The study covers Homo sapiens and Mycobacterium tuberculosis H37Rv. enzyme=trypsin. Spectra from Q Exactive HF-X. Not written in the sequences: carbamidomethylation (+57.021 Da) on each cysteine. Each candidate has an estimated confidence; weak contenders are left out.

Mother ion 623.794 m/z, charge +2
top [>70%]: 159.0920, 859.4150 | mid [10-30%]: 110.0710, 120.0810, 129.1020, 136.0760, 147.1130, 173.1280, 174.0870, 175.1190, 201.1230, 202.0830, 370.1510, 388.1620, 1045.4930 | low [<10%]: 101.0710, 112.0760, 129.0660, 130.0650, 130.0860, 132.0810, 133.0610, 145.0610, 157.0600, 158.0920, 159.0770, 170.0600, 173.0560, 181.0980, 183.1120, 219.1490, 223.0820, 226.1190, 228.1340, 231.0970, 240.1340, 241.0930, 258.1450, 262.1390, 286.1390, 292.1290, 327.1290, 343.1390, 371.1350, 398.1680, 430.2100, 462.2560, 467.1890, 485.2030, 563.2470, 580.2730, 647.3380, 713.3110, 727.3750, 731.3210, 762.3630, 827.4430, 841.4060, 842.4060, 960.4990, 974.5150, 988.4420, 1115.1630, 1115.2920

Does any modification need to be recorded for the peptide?
Modifications to report: none.

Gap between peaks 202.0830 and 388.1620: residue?
The interval measures 186.0790 and matches tryptophan (W), residue mass 186.0793.

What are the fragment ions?
  147.1130 y1
  262.1390 y2
  462.2560 y4
  647.3380 y6
  762.3630 y7
  859.4150 y8
  430.2100 y8^2
  1045.4930 y9
  202.0830 b2
  388.1620 b3
  129.1020 y1-H2O
  130.0860 y1-NH3
  258.1450 y5-H2O^2
  841.4060 y8-H2O
  370.1510 b3-H2O
  371.1350 b3-NH3
  174.0870 a2
  159.0770 internal-AS
  173.1280 internal-SL-CO
  183.1120 internal-SL-H2O
  201.1230 internal-SL
  327.1290 internal-PDN
  398.1680 internal-PDNA
  485.2030 internal-PDNAS
  159.0920 imm(W)

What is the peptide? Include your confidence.
NSWPDNASLDK (prob. 0.90)

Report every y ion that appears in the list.
y1, y2, y4, y6, y7, y8 and y9.

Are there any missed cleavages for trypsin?
Zero.

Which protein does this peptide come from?
Catalase-peroxidase (katG, P9WIE5, Mycobacterium tuberculosis), residues 133 to 143.

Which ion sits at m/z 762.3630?
Ion y7 is the peak at m/z 762.3630: the last 7 residues (DNASLDK), charge 1+.